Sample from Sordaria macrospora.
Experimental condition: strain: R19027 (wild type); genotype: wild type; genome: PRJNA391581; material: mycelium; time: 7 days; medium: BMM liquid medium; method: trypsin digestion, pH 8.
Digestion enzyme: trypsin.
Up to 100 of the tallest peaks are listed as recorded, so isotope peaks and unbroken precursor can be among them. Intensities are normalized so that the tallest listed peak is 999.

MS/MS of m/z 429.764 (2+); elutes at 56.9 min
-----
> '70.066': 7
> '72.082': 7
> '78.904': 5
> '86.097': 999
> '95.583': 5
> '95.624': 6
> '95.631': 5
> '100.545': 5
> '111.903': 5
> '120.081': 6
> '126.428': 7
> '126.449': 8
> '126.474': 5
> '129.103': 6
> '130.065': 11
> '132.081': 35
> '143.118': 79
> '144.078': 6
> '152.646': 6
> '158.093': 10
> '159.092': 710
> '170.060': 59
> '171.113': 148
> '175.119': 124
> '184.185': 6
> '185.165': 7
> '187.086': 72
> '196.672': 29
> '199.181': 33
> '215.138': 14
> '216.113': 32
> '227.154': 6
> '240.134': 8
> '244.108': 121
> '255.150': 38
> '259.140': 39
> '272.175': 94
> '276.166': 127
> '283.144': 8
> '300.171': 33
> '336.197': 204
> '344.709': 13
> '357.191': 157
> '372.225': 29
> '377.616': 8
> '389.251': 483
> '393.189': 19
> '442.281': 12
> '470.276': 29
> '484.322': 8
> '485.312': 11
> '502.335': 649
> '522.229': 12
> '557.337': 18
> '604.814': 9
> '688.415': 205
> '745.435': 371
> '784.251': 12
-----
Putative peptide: LGWLLTR - 0.99
PTMs: none
Chemical formula: C41H67N11O9
Calculated mass: 857.5123 Da
Bonds covered: 6 of 6
Source protein: Peptidase S59 domain-containing protein (SMACR_03414, A0A8S8ZGR2)
Residues: 1565-1571
Measured neutral mass: 857.513 Da
Order not shown by the fragments: none
Fragment ions: 86.097 [immonium L/I]; 143.118 [a(2)]; 158.093 [y(1)-NH3]; 159.092 [immonium W]; 171.113 [b(2)]; 175.119 [y(1)]; 215.138 [internal LT]; 216.113 [internal GW-CO]; 244.108 [internal GW]; 259.140 [y(2)-NH3]; 272.175 [internal WL-CO]; 276.166 [y(2)]; 300.171 [internal WL]; 336.197 [y(5)-NH3^2+]; 344.709 [y(5)^2+]; 357.191 [b(3)]; 372.225 [y(3)-NH3]; 389.251 [y(3)]; 442.281 [a(4)]; 470.276 [b(4)]; 484.322 [y(4)-H2O]; 485.312 [y(4)-NH3]; 502.335 [y(4)]; 688.415 [y(5)]; 745.435 [y(6)]